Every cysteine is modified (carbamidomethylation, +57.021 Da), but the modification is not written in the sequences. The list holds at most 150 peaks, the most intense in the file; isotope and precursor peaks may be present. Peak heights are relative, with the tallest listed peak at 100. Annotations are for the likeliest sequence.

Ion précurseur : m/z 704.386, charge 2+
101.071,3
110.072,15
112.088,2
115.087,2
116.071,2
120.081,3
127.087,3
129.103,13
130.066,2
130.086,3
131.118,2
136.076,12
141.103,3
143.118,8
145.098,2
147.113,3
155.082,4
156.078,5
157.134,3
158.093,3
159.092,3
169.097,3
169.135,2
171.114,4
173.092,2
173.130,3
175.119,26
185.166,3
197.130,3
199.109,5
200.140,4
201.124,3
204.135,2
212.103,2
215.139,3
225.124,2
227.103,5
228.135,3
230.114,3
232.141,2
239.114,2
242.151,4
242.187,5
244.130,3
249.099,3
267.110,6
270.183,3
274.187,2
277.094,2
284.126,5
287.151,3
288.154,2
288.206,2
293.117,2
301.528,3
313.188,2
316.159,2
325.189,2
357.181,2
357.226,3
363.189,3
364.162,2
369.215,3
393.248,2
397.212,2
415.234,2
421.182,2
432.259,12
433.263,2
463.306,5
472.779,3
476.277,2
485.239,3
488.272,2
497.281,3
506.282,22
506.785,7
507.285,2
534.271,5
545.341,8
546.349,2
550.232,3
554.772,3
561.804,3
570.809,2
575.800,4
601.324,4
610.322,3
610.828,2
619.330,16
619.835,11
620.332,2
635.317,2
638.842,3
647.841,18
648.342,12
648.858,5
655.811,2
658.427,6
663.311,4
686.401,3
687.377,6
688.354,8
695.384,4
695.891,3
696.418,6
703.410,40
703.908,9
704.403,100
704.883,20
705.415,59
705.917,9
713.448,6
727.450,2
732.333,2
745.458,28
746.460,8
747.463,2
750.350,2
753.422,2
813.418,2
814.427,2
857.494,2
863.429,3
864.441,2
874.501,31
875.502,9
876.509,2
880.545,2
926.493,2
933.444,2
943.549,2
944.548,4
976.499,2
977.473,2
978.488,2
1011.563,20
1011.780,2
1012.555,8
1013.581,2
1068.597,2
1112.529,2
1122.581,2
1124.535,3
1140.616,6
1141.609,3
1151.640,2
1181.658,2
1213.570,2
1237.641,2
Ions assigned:
175.119 y1 +R
274.187 y2 +V
432.259 y4 +GT
545.341 y5 +I
658.427 y6 +L
745.458 y7 +S
874.501 y8 +E
1011.563 y9 +H
506.282 y9^2
1140.616 y10 +E
570.809 y10^2
1237.641 y11 +P
619.330 y11^2
647.841 y12^2 +G
171.114 b2 +LG
397.212 b4 +PE
534.271 b5 +H
663.311 b6 +E
750.350 b7 +S
863.429 b8 +L
976.499 b9 +I
158.093 y1-17
357.226 y3-18
415.234 y4-17
727.450 y7-18
497.281 y9-18^2
1122.581 y10-18
561.804 y10-18^2
610.322 y11-18^2
638.842 y12-18^2
732.333 b7-18
143.118 a2
369.215 a4
635.317 a6
695.384 parent-18^2
127.087 int GP-28
155.082 int GP
173.130 int SL-28
199.109 int PE-28
201.124 int SL
227.103 int PE
239.114 int EH-28
249.099 int EH-18
267.110 int EH
284.126 int GPE
364.162 int PEH
421.182 int GPEH
110.072 immonium H
112.088 immonium R-17
433.263 y4 iso1
506.785 y9^2 iso1
507.285 y9^2 iso2
546.349 y5 iso1
610.828 y11-18^2 iso1
619.835 y11^2 iso1
620.332 y11^2 iso2
648.342 y12^2 iso1
695.891 parent-18^2 iso1
746.460 y7 iso1
747.463 y7 iso2
875.502 y8 iso1
876.509 y8 iso2
Call: LGPEHESLIGTVR
Confidence: firm
Theoretical neutral mass: 1406.7518 Da
Explained intensity: 44%
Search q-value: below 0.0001
Protein match: Response regulator transcription factor (OGH68_16910, A0ABY6IAX4)

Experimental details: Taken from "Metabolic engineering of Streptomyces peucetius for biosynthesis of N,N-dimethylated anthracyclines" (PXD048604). Material from Streptomyces peucetius subsp. caesius was analysed. Enzyme: trypsin. Precursors were fragmented using HCD; instrument: Q Exactive HF.